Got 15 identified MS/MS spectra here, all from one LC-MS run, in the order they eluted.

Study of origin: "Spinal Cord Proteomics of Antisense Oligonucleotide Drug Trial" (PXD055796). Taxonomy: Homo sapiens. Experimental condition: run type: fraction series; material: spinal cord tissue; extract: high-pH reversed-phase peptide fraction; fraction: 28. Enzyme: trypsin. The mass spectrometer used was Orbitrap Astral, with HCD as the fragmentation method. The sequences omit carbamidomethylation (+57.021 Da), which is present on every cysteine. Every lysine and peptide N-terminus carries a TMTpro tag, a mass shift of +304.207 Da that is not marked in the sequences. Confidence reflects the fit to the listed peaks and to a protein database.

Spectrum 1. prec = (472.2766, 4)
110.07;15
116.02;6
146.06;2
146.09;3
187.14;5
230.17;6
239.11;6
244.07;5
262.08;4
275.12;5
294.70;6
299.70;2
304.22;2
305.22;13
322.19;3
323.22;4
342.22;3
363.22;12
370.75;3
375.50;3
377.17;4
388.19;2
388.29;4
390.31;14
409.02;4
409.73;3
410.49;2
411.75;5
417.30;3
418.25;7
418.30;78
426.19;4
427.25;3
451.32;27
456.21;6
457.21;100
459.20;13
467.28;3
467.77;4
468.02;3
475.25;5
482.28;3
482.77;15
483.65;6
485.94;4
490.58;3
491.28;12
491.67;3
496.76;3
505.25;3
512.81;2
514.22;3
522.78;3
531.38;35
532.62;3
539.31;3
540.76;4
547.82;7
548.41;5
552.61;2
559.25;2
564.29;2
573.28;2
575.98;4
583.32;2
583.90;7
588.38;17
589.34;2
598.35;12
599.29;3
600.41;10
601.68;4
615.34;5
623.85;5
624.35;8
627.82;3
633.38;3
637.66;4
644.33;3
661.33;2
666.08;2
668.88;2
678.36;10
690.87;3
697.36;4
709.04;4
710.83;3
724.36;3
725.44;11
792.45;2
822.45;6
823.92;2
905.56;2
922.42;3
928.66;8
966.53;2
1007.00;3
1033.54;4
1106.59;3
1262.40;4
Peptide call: LICTIQQHHK, 99%
Modifications: only the fixed ones
Explained intensity: 45%
Backbone bonds with an ion: 9 of 9
Precursor neutral mass: 1885.077 Da
Stretches of unproven order: none
Peaks accounted for: imm H at 110.07, CT-H2O internal at 244.07, CT internal at 262.08, HH internal at 275.12, y(2)^2 at 294.70, cleaved tag at 305.22, y(3)^2 at 363.22, a(1) at 390.31, b(1) at 418.30, y(4)^2 at 427.25, y(1) at 451.32, precursor-H2O^4 at 467.77, precursor-NH3^4 at 468.02, y(5)-NH3^2 at 482.77, y(5)^2 at 491.28, b(2) at 531.38, y(6)-NH3^2 at 539.31, y(6)^2 at 547.82, y(2) at 588.38, y(7)-H2O^2 at 589.34, y(7)^2 at 598.35, y(8)^2 at 678.36, y(3) at 725.44, b(4) at 792.45

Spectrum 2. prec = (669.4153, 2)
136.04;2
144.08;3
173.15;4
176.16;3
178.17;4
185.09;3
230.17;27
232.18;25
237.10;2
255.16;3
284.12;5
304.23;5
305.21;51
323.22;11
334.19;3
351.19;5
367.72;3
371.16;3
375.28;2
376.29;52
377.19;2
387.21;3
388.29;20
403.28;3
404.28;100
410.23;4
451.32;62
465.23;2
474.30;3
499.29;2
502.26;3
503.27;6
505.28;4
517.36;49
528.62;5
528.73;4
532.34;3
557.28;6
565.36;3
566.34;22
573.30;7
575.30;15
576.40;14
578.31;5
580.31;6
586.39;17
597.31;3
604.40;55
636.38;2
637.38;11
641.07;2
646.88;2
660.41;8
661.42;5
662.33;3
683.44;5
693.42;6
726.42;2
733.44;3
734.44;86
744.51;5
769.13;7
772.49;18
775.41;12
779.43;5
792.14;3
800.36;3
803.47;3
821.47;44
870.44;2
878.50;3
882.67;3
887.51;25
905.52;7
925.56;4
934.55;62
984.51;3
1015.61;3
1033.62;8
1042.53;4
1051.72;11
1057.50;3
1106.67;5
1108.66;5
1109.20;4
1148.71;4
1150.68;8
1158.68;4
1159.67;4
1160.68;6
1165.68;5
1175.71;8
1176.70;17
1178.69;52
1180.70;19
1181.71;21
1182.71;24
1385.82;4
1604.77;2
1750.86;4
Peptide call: VLSPADK, 99%
Modifications: only the fixed ones
Explained intensity: 57%
Backbone bonds with an ion: 6 of 6
Precursor neutral mass: 1336.816 Da
Stretches of unproven order: none
Peaks accounted for: SP internal at 185.09, PAD internal at 284.12, cleaved tag at 305.21, y(4)^2 at 367.72, a(1) at 376.29, b(1) at 404.28, y(1) at 451.32, b(2) at 517.36, y(2) at 566.34, a(3) at 576.40, b(3)-H2O at 586.39, b(3) at 604.40, y(3) at 637.38, precursor-H2O^2 at 660.41, b(4)-H2O at 683.44, y(4) at 734.44, b(5) at 772.49, y(5) at 821.47, b(6) at 887.51, y(6) at 934.55

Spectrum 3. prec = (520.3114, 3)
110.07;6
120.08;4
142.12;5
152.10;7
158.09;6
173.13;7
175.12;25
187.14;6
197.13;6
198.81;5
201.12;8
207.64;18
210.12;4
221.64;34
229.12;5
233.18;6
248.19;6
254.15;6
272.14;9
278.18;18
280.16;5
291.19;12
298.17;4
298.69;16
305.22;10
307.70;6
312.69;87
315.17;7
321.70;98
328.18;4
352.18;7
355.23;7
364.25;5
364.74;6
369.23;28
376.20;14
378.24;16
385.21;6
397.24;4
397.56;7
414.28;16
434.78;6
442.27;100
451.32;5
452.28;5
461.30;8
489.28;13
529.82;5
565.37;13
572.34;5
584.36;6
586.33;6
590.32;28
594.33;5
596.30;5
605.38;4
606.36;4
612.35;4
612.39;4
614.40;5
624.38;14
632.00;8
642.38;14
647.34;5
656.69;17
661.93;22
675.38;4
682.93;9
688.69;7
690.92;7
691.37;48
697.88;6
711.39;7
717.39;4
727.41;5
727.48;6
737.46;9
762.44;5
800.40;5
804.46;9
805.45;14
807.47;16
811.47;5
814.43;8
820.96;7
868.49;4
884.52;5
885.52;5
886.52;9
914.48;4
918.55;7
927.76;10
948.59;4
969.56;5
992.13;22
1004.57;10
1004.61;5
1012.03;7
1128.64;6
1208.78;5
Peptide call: HLSLLTTLSNR, 99%
Modifications: only the fixed ones
Explained intensity: 54%
Backbone bonds with an ion: 9 of 10
Precursor neutral mass: 1557.912 Da
Stretches of unproven order: S9-N10
Peaks accounted for: imm H at 110.07, y(1)-NH3 at 158.09, LS-CO internal at 173.13, y(1) at 175.12, LS internal at 201.12, b(1)^2 at 221.64, y(2)-NH3 at 272.14, b(2)^2 at 278.18, b(3)-H2O^2 at 312.69, b(3)^2 at 321.70, b(4)-H2O^2 at 369.23, y(3) at 376.20, b(4)^2 at 378.24, a(1) at 414.28, b(5)^2 at 434.78, b(1) at 442.27, y(4) at 489.28, y(5) at 590.32, a(3) at 614.40, b(3)-H2O at 624.38, b(3) at 642.38, y(6) at 691.37, b(4)-H2O at 737.46, y(7) at 804.46, y(9) at 1004.57

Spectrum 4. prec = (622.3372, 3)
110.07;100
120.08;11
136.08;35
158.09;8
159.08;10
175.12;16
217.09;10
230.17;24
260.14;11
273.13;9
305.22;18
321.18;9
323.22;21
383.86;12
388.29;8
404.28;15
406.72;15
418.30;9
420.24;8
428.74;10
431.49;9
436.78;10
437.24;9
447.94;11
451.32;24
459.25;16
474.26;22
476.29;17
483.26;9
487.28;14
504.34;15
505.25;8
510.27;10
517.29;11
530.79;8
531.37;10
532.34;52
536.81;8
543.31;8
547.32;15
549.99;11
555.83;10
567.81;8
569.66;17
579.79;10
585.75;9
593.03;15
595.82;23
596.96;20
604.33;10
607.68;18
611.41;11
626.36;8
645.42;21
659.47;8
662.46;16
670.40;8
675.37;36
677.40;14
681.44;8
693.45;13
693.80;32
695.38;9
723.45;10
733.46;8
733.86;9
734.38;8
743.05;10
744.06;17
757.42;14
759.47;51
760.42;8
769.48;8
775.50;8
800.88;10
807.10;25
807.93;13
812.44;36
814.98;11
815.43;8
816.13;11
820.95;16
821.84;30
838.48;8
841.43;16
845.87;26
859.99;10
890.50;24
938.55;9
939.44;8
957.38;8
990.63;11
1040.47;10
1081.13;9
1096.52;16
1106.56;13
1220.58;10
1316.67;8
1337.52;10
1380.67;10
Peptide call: NLLNMYHQALSTR, 98%
Modifications: only the fixed ones
Explained intensity: 35%
Backbone bonds with an ion: 9 of 12
Precursor neutral mass: 1863.990 Da
Stretches of unproven order: N1-L2, L10-T12
Peaks accounted for: imm H at 110.07, imm Y at 136.08, y(1)-NH3 at 158.09, y(1) at 175.12, cleaved tag at 305.22, y(7)^2 at 406.72, y(4)-NH3 at 459.25, y(4) at 476.29, a(2) at 504.34, b(2) at 532.34, y(5) at 547.32, b(7)^2 at 595.82, b(3) at 645.42, y(6) at 675.37, b(4) at 759.47, y(7) at 812.44, b(5) at 890.50, y(9) at 1106.56, y(10) at 1220.58, y(11)-NH3 at 1316.67

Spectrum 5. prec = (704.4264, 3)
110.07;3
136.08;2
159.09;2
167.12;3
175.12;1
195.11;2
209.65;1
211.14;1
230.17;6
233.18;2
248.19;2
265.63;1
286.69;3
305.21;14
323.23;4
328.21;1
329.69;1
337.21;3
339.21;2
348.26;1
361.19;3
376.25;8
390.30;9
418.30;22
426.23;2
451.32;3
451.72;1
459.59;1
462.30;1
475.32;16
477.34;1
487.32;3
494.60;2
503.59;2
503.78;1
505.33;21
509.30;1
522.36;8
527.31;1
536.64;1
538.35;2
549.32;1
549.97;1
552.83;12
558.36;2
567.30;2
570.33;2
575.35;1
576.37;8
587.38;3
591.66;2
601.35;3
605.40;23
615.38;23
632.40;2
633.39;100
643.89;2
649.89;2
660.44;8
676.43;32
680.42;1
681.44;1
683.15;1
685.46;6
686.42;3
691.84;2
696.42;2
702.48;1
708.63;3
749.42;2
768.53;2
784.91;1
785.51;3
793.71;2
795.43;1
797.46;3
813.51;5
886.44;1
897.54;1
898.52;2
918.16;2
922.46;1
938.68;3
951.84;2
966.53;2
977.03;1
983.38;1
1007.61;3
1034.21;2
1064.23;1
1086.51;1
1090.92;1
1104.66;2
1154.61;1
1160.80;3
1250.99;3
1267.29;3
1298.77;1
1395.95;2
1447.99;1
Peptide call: AVPLQPPPPLTSASK, 90%
Modifications: only the fixed ones
Explained intensity: 18%
Backbone bonds with an ion: 11 of 14
Precursor neutral mass: 2110.257 Da
Stretches of unproven order: P3-L4, P9-L10, S12-A13
Peaks accounted for: cleaved tag at 305.21, a(1) at 348.26, b(1) at 376.25, y(1) at 451.32, b(2) at 475.32, y(2) at 538.35, y(8)^2 at 552.83, y(9)^2 at 601.35, y(10)^2 at 649.89, b(4) at 685.46, y(4) at 696.42, a(5) at 785.51, y(5) at 797.46, b(5) at 813.51, b(7) at 1007.61, b(8) at 1104.66, y(10) at 1298.77

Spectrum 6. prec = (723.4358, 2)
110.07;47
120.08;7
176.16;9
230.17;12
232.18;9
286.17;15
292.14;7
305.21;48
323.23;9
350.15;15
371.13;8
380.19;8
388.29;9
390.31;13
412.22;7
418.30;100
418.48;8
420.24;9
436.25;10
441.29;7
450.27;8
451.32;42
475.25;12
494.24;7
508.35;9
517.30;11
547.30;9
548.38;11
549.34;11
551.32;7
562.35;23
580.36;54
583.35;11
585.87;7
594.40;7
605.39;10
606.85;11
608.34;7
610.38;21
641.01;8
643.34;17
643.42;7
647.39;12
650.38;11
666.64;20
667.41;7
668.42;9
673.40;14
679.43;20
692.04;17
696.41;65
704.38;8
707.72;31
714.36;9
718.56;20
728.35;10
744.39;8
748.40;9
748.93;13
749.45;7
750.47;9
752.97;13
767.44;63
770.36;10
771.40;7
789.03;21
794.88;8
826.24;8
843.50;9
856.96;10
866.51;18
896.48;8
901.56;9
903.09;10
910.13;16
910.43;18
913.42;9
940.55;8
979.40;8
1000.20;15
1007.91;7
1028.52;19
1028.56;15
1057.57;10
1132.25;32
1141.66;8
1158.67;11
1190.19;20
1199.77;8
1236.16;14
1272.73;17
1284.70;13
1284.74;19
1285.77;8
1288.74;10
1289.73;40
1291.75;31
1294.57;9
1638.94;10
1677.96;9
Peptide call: LMFAVEK, 99%
Modifications: only the fixed ones
Explained intensity: 34%
Backbone bonds with an ion: 6 of 6
Precursor neutral mass: 1444.857 Da
Stretches of unproven order: none
Peaks accounted for: imm F at 120.08, cleaved tag at 305.21, MFA internal at 350.15, a(1) at 390.31, b(1) at 418.30, y(1) at 451.32, b(2) at 549.34, y(2)-H2O at 562.35, y(2) at 580.36, a(3) at 668.42, y(3) at 679.43, b(3) at 696.41, b(4)-H2O at 749.45, y(4) at 750.47, b(4) at 767.44, b(5) at 866.51, y(6) at 1028.56

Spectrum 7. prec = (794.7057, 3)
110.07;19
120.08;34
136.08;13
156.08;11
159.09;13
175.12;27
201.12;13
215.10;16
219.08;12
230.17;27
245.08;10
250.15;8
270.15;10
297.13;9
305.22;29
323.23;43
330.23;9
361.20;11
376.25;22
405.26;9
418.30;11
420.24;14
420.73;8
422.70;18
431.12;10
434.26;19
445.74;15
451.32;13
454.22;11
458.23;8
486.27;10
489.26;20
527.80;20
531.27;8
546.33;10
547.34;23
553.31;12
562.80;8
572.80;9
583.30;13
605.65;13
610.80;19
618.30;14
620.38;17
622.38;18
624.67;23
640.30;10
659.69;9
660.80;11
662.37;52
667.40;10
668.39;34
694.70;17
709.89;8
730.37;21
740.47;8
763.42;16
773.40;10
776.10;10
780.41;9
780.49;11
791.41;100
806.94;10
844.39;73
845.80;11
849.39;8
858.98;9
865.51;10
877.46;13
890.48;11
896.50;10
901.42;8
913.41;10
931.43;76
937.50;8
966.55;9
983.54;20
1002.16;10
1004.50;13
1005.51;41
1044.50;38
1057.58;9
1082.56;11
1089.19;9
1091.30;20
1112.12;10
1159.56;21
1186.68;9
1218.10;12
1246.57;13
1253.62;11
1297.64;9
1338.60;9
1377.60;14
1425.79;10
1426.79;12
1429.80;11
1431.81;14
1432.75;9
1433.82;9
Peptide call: ELDEVDMSDLSPEEQWR, 99%
Modifications: only the fixed ones
Explained intensity: 40%
Backbone bonds with an ion: 15 of 16
Precursor neutral mass: 2381.095 Da
Stretches of unproven order: P12-E13
Peaks accounted for: imm W at 159.09, y(1) at 175.12, cleaved tag at 305.22, y(2) at 361.20, y(6)^2 at 422.70, b(1) at 434.26, y(3) at 489.26, b(2) at 547.34, y(4) at 618.30, b(3) at 662.37, a(4) at 763.42, b(4)-H2O at 773.40, b(4) at 791.41, y(6) at 844.39, b(5) at 890.48, y(7)-H2O at 913.41, y(7) at 931.43, b(6) at 1005.51, y(8) at 1044.50, y(9) at 1159.56, y(10) at 1246.57, b(9) at 1338.60, y(11) at 1377.60

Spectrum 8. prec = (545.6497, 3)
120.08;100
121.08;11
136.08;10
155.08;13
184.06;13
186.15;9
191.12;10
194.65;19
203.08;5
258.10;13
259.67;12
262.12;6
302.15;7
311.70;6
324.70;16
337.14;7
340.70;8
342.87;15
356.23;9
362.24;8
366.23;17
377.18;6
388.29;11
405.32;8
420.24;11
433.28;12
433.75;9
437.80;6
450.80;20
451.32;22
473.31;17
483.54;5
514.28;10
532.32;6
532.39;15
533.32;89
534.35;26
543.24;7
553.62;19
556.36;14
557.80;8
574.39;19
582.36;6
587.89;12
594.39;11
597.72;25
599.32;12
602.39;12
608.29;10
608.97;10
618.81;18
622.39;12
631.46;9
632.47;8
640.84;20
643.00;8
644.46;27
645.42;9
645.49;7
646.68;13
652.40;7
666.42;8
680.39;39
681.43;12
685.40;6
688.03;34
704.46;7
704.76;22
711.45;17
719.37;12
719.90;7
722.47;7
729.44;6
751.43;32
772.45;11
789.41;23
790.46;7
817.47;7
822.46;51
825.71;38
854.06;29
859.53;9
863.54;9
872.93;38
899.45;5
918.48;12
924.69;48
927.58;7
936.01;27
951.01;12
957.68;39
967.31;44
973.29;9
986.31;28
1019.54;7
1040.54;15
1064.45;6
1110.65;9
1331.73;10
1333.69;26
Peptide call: DIFAAFNTK, 99%
Modifications: only the fixed ones
Explained intensity: 25%
Backbone bonds with an ion: 6 of 8
Precursor neutral mass: 1633.927 Da
Stretches of unproven order: F6-T8
Peaks accounted for: imm F at 120.08, imm F isotope at 121.08, y(3)-H2O^2 at 324.70, b(1) at 420.24, y(5)-H2O^2 at 433.75, y(1) at 451.32, b(2) at 533.32, y(2)-H2O at 534.35, a(3) at 652.40, b(3) at 680.39, b(4) at 751.43, b(5) at 822.46

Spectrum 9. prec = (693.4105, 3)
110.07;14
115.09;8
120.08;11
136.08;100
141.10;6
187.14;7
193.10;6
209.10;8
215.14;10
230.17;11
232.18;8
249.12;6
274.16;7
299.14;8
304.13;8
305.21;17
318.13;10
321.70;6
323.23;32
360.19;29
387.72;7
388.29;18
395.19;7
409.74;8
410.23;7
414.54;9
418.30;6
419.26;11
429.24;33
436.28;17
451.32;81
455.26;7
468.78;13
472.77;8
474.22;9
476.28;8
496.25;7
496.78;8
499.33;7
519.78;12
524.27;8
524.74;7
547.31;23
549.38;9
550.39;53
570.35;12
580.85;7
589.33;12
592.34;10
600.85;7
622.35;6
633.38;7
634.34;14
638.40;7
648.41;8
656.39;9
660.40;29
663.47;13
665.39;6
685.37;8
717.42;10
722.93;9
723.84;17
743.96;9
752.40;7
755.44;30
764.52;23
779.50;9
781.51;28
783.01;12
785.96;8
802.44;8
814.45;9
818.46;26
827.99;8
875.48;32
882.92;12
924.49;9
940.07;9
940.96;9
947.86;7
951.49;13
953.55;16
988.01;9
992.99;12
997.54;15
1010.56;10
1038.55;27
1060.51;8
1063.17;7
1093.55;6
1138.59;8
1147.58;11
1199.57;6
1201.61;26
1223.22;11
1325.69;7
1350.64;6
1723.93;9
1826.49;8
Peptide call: NQLGTGYYLTLVK, 99%
Modifications: only the fixed ones
Explained intensity: 35%
Backbone bonds with an ion: 12 of 12
Precursor neutral mass: 2077.210 Da
Stretches of unproven order: none
Peaks accounted for: imm Y at 136.08, cleaved tag at 305.21, b(1) at 419.26, y(1) at 451.32, b(2) at 547.31, y(2) at 550.39, b(3) at 660.40, y(3) at 663.47, b(4) at 717.42, y(4) at 764.52, b(5) at 818.46, b(6) at 875.48, b(7) at 1038.55, b(8) at 1201.61

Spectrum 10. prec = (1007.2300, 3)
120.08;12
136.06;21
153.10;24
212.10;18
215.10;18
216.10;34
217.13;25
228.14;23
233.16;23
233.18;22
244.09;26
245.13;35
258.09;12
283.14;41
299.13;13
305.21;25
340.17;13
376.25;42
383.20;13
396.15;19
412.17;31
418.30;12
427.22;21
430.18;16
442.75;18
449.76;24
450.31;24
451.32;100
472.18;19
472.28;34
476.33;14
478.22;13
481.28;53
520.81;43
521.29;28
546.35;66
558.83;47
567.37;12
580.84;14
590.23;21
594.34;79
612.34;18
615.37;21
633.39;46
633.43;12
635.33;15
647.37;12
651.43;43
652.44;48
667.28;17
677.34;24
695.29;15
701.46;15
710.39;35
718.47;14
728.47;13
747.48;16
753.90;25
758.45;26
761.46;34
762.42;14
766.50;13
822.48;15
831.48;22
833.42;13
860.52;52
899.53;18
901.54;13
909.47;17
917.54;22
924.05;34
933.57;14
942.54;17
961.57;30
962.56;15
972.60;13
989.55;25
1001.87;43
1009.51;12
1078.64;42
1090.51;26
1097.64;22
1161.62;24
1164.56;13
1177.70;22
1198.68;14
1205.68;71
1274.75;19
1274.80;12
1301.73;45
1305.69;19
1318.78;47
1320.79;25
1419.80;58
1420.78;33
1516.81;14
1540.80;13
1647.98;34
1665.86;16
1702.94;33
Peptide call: AVASLNTPFIPANPNMSPLESIK, 90%
Modifications: only the fixed ones
Explained intensity: 32%
Backbone bonds with an ion: 10 of 22
Precursor neutral mass: 3018.668 Da
Stretches of unproven order: V2-A3, L5-N6, P8-F9, P11-N13, P14-E20, S21-I22
Peaks accounted for: imm F at 120.08, PAN internal at 283.14, cleaved tag at 305.21, b(1) at 376.25, SPLE internal at 427.22, y(1) at 451.32, b(3) at 546.35, b(4)-H2O at 615.37, b(4) at 633.39, y(3)-H2O at 633.43, y(3) at 651.43, y(10)^2 at 710.39, b(5)-H2O at 728.47, b(6) at 860.52, b(7) at 961.57, y(6)-H2O at 972.60, b(9) at 1205.68, b(10)-NH3 at 1301.73, y(9)-NH3 at 1305.69, b(10) at 1318.78, y(10) at 1419.80, y(11)-NH3 at 1516.81

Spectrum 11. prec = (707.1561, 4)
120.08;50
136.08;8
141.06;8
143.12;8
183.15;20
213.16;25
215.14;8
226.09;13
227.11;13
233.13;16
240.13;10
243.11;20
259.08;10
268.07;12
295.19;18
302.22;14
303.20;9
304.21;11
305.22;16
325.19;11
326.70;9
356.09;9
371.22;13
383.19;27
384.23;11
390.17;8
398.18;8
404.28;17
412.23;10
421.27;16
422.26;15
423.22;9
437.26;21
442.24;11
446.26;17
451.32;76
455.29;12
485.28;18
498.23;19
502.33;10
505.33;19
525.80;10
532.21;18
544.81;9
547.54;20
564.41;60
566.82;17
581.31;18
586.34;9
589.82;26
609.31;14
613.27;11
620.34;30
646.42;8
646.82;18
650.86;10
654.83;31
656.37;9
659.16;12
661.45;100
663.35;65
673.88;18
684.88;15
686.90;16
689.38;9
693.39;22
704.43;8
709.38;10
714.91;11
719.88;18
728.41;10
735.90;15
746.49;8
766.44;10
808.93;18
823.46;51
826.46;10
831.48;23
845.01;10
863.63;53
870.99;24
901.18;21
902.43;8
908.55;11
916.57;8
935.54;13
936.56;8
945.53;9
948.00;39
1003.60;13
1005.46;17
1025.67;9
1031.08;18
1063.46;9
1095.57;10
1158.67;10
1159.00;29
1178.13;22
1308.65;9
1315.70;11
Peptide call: VTFNGLNQM[Oxidation]IVIELGTNPLK, 90%
Modifications: oxidation on M9
Explained intensity: 26%
Backbone bonds with an ion: 8 of 19
Precursor neutral mass: 2824.595 Da
Stretches of unproven order: F3-N4, N7-N17
Peaks accounted for: imm F at 120.08, cleaved tag at 305.22, NPL internal at 325.19, b(1) at 404.28, y(1) at 451.32, IVIE internal at 455.29, b(2) at 505.33, y(2) at 564.41, y(3) at 661.45, b(4) at 766.44, b(5) at 823.46, a(6) at 908.55, b(6) at 936.56, y(14)^2 at 945.53, y(8)-NH3 at 1158.67, b(9)-NH3 at 1308.65

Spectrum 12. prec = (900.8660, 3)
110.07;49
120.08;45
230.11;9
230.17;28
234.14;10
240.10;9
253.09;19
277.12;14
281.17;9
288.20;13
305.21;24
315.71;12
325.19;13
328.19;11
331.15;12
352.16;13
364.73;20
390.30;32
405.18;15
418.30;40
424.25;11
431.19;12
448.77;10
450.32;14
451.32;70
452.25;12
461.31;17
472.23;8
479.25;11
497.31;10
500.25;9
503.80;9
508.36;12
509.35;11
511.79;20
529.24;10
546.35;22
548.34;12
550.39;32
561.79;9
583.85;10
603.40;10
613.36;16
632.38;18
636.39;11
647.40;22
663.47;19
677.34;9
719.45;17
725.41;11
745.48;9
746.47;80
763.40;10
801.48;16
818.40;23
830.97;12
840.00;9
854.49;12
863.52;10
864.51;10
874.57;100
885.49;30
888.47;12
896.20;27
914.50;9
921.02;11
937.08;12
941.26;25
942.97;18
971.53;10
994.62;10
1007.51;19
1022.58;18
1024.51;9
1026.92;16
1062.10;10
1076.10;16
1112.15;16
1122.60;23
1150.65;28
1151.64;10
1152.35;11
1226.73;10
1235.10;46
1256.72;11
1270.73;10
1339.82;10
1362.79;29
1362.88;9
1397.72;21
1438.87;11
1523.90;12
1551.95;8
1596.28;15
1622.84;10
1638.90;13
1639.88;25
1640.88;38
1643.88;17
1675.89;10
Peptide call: IQTVFEQLVLVDHPNIVK, 99%
Modifications: only the fixed ones
Explained intensity: 40%
Backbone bonds with an ion: 13 of 17
Precursor neutral mass: 2699.576 Da
Stretches of unproven order: F5-E6, V11-H13, P14-N15
Peaks accounted for: imm H at 110.07, imm F at 120.08, cleaved tag at 305.21, PNI internal at 325.19, VDH internal at 352.16, a(1) at 390.30, b(1) at 418.30, PNIV internal at 424.25, y(1) at 451.32, b(2) at 546.35, y(2) at 550.39, y(8)^2 at 613.36, b(3) at 647.40, y(3) at 663.47, y(10)^2 at 719.45, b(4) at 746.47, y(12)^2 at 840.00, y(5) at 874.57, y(6)-NH3 at 994.62, b(6) at 1022.58, b(16)^2 at 1076.10, b(7) at 1150.65, b(9) at 1362.79

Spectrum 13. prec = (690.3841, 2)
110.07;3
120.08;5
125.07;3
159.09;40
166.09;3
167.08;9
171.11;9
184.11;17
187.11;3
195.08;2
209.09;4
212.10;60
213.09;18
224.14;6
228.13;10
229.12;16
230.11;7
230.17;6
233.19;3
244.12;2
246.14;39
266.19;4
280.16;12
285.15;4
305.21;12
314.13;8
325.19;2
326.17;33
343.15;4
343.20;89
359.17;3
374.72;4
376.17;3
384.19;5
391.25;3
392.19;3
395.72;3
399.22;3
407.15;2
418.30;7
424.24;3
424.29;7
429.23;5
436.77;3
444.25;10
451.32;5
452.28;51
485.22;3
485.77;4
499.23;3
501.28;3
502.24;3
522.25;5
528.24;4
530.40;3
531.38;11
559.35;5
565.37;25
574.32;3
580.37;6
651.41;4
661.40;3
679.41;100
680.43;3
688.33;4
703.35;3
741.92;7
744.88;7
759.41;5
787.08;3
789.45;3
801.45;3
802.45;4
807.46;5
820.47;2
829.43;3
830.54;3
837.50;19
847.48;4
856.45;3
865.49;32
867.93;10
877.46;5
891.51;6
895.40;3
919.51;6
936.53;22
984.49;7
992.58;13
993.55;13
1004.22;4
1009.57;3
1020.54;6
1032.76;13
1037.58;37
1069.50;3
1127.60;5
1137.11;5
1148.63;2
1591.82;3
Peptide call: FLNWATPNL, 99%
Modifications: only the fixed ones
Explained intensity: 65%
Backbone bonds with an ion: 7 of 8
Precursor neutral mass: 1378.754 Da
Stretches of unproven order: N8-L9
Peaks accounted for: imm F at 120.08, imm W at 159.09, PN-CO internal at 184.11, PN internal at 212.10, y(2)-H2O at 228.13, y(2)-NH3 at 229.12, y(2) at 246.14, cleaved tag at 305.21, y(3)-H2O at 325.19, y(3)-NH3 at 326.17, y(3) at 343.20, WAT internal at 359.17, ATPN internal at 384.19, a(1) at 424.29, y(4) at 444.25, b(1) at 452.28, b(2) at 565.37, a(3) at 651.41, b(3)-H2O at 661.40, b(3) at 679.41, a(4) at 837.50, b(4)-H2O at 847.48, b(4) at 865.49, b(5)-NH3 at 919.51, b(5) at 936.53, b(6)-NH3 at 1020.54, b(6) at 1037.58

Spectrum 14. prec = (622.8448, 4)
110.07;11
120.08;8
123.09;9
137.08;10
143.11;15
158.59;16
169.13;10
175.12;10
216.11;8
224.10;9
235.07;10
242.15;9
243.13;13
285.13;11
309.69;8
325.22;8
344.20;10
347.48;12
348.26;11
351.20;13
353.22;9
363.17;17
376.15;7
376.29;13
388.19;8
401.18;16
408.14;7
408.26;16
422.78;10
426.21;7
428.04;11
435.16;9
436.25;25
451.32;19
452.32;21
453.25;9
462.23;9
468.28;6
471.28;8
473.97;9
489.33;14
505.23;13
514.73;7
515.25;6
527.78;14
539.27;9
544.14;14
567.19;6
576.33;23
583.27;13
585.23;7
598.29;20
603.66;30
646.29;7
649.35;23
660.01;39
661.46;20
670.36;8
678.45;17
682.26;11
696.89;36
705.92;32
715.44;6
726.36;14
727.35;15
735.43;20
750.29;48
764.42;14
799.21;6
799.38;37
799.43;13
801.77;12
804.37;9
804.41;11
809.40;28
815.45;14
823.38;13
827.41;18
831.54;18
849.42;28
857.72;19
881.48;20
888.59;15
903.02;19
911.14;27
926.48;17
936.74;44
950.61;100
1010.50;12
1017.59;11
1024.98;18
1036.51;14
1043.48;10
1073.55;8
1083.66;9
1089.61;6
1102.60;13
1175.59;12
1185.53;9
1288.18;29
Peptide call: YEETVFYGLQYILNK, 90%
Modifications: only the fixed ones
Explained intensity: 9%
Backbone bonds with an ion: 7 of 14
Precursor neutral mass: 2487.350 Da
Stretches of unproven order: Y7-I12, L13-N14
Peaks accounted for: imm F at 120.08, y(1) at 451.32, b(1) at 468.28, y(3) at 678.45, b(3) at 726.36, b(4)-H2O at 809.40, b(4) at 827.41, b(5) at 926.48, b(6) at 1073.55

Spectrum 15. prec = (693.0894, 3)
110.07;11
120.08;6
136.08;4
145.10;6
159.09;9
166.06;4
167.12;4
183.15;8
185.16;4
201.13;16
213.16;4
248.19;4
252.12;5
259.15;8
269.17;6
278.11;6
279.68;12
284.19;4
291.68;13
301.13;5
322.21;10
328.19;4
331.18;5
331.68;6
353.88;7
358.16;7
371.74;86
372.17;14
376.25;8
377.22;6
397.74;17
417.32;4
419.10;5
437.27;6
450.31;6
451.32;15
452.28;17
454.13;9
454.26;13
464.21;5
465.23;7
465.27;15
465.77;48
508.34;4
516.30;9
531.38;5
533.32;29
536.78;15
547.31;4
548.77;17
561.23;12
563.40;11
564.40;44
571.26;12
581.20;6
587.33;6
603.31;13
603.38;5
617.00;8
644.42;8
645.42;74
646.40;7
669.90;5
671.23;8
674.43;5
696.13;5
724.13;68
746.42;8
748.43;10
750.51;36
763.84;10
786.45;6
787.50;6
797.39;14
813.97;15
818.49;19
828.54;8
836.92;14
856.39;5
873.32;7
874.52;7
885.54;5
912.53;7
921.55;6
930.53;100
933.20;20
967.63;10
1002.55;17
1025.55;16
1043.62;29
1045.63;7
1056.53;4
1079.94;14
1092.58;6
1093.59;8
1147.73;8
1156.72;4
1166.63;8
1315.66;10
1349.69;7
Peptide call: IINPMGLLVEELK, 99%
Modifications: only the fixed ones
Explained intensity: 27%
Backbone bonds with an ion: 7 of 12
Precursor neutral mass: 2076.246 Da
Stretches of unproven order: I1-I2, P4-G6, V9-E11
Peaks accounted for: GLL internal at 284.19, VEE internal at 358.16, EEL internal at 372.17, y(1) at 451.32, y(5)-H2O^2 at 452.28, y(11)^3 at 516.30, b(2) at 531.38, y(2) at 564.40, b(3) at 645.42, b(6)-H2O at 912.53, y(5) at 921.55, b(6) at 930.53, b(7) at 1043.62, y(7) at 1147.73, b(8) at 1156.72